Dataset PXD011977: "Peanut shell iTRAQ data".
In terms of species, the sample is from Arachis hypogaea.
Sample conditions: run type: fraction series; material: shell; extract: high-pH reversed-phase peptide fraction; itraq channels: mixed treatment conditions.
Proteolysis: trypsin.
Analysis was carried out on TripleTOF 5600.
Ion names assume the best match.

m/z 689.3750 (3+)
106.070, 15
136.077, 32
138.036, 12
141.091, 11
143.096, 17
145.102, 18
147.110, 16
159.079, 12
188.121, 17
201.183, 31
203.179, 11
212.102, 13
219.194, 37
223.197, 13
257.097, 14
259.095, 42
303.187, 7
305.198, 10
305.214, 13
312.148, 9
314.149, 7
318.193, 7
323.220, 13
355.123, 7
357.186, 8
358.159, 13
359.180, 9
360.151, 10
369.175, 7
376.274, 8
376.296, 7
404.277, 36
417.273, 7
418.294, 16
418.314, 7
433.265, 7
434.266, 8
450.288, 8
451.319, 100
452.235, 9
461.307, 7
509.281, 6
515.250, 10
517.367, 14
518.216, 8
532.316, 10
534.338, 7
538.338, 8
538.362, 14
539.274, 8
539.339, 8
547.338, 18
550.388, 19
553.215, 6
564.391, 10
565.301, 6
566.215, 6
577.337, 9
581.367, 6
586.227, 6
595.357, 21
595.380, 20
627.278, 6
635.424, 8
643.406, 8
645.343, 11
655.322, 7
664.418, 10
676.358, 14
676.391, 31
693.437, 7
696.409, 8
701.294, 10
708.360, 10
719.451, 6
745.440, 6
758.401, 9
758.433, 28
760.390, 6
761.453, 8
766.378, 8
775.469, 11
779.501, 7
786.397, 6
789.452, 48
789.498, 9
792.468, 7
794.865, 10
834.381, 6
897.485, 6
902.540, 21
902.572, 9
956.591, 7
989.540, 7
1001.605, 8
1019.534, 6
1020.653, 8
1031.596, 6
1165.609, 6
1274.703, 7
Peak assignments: y1 (451.319), y2 (550.388), y3 (664.418), b1 (418.294), b2 (547.338), b3 (676.391), b4 (789.452), b5 (902.540), b8 (1274.703), y4-NH3 (775.469), y6-NH3 (1019.534), tag ion (305.214)
Peptide call: (+304.21)-IEELLQEDQNVK(+304.21) 0.99
Modified residues: an iTRAQ 8-plex tag on the N-terminus and an iTRAQ 8-plex tag on K12
Calculated mass: 2065.1517 Da
Share of listed intensity explained: 24%
Backbone bonds with an ion: 9 of 11
Precursor neutral mass: 2065.103 Da
Order taken from the database: Q6-D8